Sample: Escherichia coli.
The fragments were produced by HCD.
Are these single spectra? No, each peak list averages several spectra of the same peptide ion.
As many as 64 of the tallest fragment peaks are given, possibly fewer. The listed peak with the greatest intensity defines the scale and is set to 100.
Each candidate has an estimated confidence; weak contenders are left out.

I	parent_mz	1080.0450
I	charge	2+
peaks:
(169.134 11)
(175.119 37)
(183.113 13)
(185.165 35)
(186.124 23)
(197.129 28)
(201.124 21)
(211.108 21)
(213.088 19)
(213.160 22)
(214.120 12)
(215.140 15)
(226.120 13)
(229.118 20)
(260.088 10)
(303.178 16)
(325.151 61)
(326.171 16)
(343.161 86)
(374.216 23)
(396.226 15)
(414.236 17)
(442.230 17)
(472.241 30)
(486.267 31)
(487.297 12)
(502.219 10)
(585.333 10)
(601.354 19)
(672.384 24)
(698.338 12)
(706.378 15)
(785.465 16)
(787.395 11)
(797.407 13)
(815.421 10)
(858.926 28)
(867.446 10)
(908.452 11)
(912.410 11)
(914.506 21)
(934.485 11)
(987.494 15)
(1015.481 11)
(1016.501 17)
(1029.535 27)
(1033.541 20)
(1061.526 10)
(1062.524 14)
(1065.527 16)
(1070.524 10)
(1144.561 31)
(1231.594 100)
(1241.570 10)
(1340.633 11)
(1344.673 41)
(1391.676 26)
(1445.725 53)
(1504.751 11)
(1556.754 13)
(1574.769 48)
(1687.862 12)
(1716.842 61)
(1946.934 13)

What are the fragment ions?
175.119: y1
303.178: y2
374.216: y3
487.297: y4
672.384: y6
785.465: y7
914.506: y8
1029.535: y9
1144.561: y10
1231.594: y11
1344.673: y12
1445.725: y13
1574.769: y14
1687.862: y15
1946.934: y18
213.160: b2
472.241: b5
815.421: b8
1556.754: y14-H2O
797.407: b8-H2O
185.165: a2
183.113: LS-H2O internal
197.129: TL-H2O internal
201.124: LS internal
215.140: TL internal
229.118: DI internal
260.088: GSD internal

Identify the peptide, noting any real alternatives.
VIGSDIETLSDDELANLAQR [0.99]

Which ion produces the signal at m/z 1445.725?
Identity of m/z 1445.725: y13 - the last 13 residues (TLSDDELANLAQR), charge 1+.

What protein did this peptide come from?
Magnesium-transporting ATPase, P-type 1 (mgtA, P0ABB8), residues 591 to 610.